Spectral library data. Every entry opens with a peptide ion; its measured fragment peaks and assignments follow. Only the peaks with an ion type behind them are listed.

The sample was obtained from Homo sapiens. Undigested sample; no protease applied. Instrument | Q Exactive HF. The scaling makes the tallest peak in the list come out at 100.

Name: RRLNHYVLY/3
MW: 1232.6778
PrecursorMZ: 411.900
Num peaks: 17
86.10 27 imm(L/I)
110.07 3 imm(H)
136.08 37 imm(Y)
182.08 18 y(1)
270.67 1 b(4)++
295.17 4 y(2)
330.69 5 b(5)-NH3++
461.75 2 b(7)-NH3++
649.40 16 a(5)
660.37 2 b(5)-NH3
677.40 36 b(5)
812.46 53 a(6)
840.46 100 b(6)
911.53 54 a(7)
939.53 55 b(7)
1024.62 9 a(8)
1052.61 8 b(8)
Estimated confidence: very high

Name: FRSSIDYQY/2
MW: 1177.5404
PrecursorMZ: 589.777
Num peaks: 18
84.05 11 imm(Q-NH3)
86.10 19 imm(L/I)
101.07 11 imm(Q)
120.08 16 imm(F)
136.08 58 imm(Y)
173.13 6 SI-CO internal
182.08 17 y(1)
201.12 2 SI internal
287.15 2 b(2)-NH3
292.13 11 y(2)-H2O
293.11 7 y(2)-NH3
304.18 2 b(2)
478.24 3 b(4)
706.35 100 b(6)
841.42 3 a(7)
869.42 22 b(7)
969.48 4 a(8)
997.47 14 b(8)
Estimated confidence: very high

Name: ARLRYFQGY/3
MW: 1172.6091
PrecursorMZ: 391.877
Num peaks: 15
84.04 20 imm(Q-NH3)
101.07 5 imm(Q)
120.08 16 imm(F)
136.08 100 imm(Y)
182.08 26 y(1)
211.12 4 b(2)-NH3
239.10 3 y(2)
249.17 6 b(4)++
404.24 21 b(6)++
468.26 26 b(7)++
643.37 8 b(5)-NH3
790.44 9 b(6)-NH3
964.55 73 a(8)
975.52 44 b(8)-NH3
992.54 39 b(8)
Estimated confidence: very high

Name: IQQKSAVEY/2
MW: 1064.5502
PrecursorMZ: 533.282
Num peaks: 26
84.05 5 imm(E-H2O)
84.08 17 imm(K-NH3)
86.10 100 imm(L/I)
101.07 4 imm(Q)
102.06 12 imm(E)
136.08 24 imm(Y)
143.12 22 AV-CO internal
171.11 11 AV internal
182.08 52 y(1)
201.12 2 VE-CO internal
225.12 8 b(2)-NH3
229.12 4 VE internal
242.15 21 b(2)
257.16 3 QK internal
293.11 48 y(2)-H2O
311.12 7 y(2)
370.21 11 b(3)
387.19 3 SAVE internal
638.36 3 b(6)-H2O
656.37 5 b(6)
696.35 4 y(6)
755.44 13 b(7)
806.41 4 y(7)-H2O
824.41 19 y(7)
934.46 16 y(8)-H2O
935.45 10 y(8)-NH3
Estimated confidence: very high

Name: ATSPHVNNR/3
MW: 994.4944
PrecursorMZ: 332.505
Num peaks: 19
70.07 51 imm(P)
72.08 8 imm(V)
74.06 10 imm(T)
110.07 18 imm(H)
145.10 12 a(2)
155.08 4 b(2)-H2O
157.10 5 SP-CO internal
173.09 8 b(2)
175.12 7 y(1)
185.09 2 SP internal
207.12 6 PH-CO internal
209.14 7 HV-CO internal
235.12 10 PH internal
237.14 6 HV internal
403.20 21 y(3)
502.27 45 y(4)
622.31 2 y(5)-NH3
639.33 100 y(5)
736.38 55 y(6)
Estimated confidence: very high

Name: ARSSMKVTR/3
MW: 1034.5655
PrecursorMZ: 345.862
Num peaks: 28
72.08 37 imm(V)
74.06 5 imm(T)
84.08 64 imm(K-NH3)
104.05 25 imm(M)
158.09 6 b(3)++
175.12 24 y(1)
201.12 9 VT internal
211.12 6 b(2)-NH3
228.15 7 b(2)
252.17 3 y(4)++
259.14 11 y(2)-NH3
276.17 45 y(2)
287.18 2 a(3)
315.18 3 b(3)
339.86 2 parent-H2O+++
372.20 1 b(7)-NH3++
374.22 15 a(4)
375.23 100 y(3)
380.71 2 b(7)++
384.20 3 b(4)-H2O
402.21 48 b(4)
486.30 16 y(4)-NH3
503.33 39 y(4)
505.25 56 a(5)
533.25 34 b(5)
661.34 16 b(6)
742.40 5 b(7)-H2O
1035.57 34 parent
Estimated confidence: very high